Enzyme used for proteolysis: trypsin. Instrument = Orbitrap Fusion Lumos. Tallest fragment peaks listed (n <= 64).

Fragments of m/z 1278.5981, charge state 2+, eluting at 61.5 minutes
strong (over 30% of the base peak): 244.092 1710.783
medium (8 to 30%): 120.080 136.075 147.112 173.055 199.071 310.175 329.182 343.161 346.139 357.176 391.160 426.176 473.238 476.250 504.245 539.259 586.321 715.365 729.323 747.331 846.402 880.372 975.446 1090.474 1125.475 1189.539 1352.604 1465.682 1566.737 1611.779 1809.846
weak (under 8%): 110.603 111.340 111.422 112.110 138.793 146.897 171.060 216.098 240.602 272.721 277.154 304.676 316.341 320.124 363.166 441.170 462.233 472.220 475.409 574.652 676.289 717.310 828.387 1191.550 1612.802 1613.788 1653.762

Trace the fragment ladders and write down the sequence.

Precursor m/z 1278.5981, charge 2+, neutral mass 2555.182 Da.

Starting from water plus a proton (19.018), the y series reads from the C-terminus:
y1 147.112: +128.094 = K
y2 310.175: +163.063 = Y
y3 473.238: +163.063 = Y
y4 586.321: +113.083 = L/I
y5 715.365: +129.044 = E
y7 975.446: +260.081 = a gap that could be E + M
y8 1090.474: +115.028 = D
y9 1189.539: +99.065 = V
y10 1352.604: +163.065 = Y
y11 1465.682: +113.078 = L/I
y12 1566.737: +101.055 = T
y13 1653.762: +87.025 = S
y? 1809.846: +156.084 = a gap that could be R, or G + V
Difference between MH+ and the last y ion: 746.34 = a gap that this step does not resolve

We read the b series from the N-terminus, starting from a proton (1.007):
b2 173.055: +172.048 = a gap that could be D + G
b3 244.092: +71.037 = A
b4 357.176: +113.084 = L/I
b5 504.245: +147.069 = F
b7 676.289: +172.044 = a gap that could be D + G
b8 747.331: +71.042 = A
b9 846.402: +99.071 = V
b? 1710.783: +864.381 = a gap that this step does not resolve

Between the cleavages of b 846.402 and y 1653.762, by the precursor mass: 57.03 = G
Between the cleavages of b 1710.783 and y 975.446, by the precursor mass: 129.03 = E
Between the cleavages of b 1710.783 and y 715.365, by the precursor mass: 131.05 = M

Sequence with mass gaps: <gap 172.048>ALF<gap 172.044>AVGSTLYVDEMELYYK. L is written for L/I.

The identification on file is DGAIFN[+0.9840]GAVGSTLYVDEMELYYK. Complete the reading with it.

172.048: DG, 172.048 by calculation
172.044: N[+0.9840]G, 172.048 by calculation
The whole peptide comes to 2555.178 Da, against 2555.182 measured.

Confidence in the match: highly likely, 95%
Marked peaks:
imm. F: 120.080
imm. Y: 136.075
y1: 147.112
b2: 173.055
a3: 216.098
b3: 244.092
internal LY: 277.154
y2: 310.175
internal FN[+0.9840]G: 320.124
a4: 329.182
internal N[+0.9840]GAV: 343.161
b4: 357.176
internal FN[+0.9840]GA: 391.160
y3: 473.238
a5: 476.250
b5: 504.245
y4: 586.321
b7: 676.289
y5: 715.365
b8-18: 729.323
b8: 747.331
b9-18: 828.387
b9: 846.402
y7: 975.446
y8: 1090.474
y9: 1189.539
y10: 1352.604
y11: 1465.682
y12: 1566.737
y13: 1653.762
b17: 1710.783
y15: 1809.846